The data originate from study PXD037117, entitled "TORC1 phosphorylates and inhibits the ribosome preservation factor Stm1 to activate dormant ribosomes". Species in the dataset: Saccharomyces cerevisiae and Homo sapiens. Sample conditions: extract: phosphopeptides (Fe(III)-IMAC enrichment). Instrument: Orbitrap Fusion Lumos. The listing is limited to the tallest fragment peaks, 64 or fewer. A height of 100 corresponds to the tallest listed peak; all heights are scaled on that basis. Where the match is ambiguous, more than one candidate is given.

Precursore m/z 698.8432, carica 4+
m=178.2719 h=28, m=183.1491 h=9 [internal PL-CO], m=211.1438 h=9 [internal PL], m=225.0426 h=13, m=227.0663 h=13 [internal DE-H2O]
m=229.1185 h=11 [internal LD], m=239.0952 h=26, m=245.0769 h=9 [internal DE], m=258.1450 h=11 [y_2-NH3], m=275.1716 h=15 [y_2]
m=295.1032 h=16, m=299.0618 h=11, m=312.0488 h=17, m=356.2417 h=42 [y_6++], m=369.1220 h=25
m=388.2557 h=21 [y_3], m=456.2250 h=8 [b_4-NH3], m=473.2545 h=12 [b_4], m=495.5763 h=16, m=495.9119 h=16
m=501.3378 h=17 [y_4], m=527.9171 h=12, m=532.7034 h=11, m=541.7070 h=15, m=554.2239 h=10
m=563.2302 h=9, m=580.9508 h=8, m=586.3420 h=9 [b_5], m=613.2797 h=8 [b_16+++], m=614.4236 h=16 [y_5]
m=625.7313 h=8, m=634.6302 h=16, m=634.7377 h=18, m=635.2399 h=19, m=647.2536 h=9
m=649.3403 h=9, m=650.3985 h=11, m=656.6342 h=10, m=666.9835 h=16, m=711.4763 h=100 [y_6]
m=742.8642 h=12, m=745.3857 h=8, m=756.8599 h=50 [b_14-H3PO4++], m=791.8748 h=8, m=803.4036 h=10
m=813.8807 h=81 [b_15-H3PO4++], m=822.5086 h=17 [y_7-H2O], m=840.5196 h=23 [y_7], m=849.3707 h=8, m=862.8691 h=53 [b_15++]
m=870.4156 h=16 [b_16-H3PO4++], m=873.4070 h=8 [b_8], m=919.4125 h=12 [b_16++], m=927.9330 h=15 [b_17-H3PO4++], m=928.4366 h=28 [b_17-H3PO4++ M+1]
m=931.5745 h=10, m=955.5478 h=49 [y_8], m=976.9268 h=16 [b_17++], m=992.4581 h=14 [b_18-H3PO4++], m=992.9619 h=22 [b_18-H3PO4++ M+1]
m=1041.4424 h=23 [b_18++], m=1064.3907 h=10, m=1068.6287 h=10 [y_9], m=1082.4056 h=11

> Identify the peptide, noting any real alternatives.
1. KMNVLGDDDREGS(+79.97)INLDEPLIIQK: 99%

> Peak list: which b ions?
b4, b5, b8, b15, b16, b17 and b18.

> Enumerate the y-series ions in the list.
y2, y3, y4, y5, y6, y7, y8 and y9.

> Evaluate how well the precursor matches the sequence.
Against the calculated m/z of 698.8439, the error is -0.9 ppm.